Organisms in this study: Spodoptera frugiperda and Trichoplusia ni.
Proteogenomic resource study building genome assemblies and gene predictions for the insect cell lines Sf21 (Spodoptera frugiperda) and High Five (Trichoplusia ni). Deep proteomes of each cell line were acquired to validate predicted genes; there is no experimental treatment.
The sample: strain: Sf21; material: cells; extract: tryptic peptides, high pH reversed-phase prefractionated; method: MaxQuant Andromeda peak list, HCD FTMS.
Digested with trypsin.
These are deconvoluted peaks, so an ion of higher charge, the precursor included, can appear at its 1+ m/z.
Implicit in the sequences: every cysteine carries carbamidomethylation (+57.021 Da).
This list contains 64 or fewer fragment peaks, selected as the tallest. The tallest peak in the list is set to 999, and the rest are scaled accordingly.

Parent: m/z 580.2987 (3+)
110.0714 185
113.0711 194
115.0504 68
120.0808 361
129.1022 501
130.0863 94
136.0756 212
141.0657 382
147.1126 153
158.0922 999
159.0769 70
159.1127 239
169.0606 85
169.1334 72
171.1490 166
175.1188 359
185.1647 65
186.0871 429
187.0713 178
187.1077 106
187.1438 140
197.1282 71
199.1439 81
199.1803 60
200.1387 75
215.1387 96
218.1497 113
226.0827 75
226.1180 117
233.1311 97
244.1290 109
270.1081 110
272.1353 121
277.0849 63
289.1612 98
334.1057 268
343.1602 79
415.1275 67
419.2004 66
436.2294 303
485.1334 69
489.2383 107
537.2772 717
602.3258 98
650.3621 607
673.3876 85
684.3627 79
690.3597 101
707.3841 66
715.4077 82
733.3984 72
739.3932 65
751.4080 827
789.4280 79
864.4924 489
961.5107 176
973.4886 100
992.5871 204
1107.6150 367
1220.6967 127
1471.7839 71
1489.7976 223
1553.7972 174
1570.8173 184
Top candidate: NAGEM[Oxidation]IDKLTLTFNR 0.99
Calculated monoisotopic mass: 1737.8720 Da | Error: +1.3 ppm | Backbone bonds with an ion: 11 of 14 | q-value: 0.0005
Assignments: 120.0808 F immonium, 158.0922 a2, 159.0769 int(GE-28), 169.0606 b2-17, 175.1188 y1, 186.0871 b2, 187.0713 int(GE), 187.1438 int(LT-28), 197.1282 int(LT-18), 215.1387 int(LT), 226.0827 b3-17, 244.1290 int(DK), 272.1353 y2-17, 277.0849 int(EM[Oxidation]), 289.1612 y2, 334.1057 int(GEM[Oxidation]), 419.2004 y3-17, 436.2294 y3, 537.2772 y4, 650.3621 y5, 733.3984 y6-18, 751.4080 y6, 864.4924 y7, 992.5871 y8, 1107.6150 y9, 1220.6967 y10, 1489.7976 y13-64, 1553.7972 y13